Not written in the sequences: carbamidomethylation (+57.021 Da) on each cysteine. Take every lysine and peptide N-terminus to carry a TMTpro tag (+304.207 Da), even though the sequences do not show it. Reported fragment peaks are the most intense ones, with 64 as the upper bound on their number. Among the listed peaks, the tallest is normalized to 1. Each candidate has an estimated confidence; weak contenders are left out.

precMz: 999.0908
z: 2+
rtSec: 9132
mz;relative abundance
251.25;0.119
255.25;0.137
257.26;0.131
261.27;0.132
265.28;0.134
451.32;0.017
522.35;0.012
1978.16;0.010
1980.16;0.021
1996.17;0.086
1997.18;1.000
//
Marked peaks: 451.32: y1+ +K, 522.35: y2+ +A, 1997.18: p+
Assignment: TDEQALLSSILAK
Est. probability: 0.60
Next best: other [0.40]

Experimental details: Derived from Cricetulus griseus. The sample: run type: fraction series; strain: CHO-K1 GS; material: cells; extract: tryptic peptides, high pH reversed-phase fraction; fraction: fraction 3. enzyme=trypsin. Run on timsTOF Pro.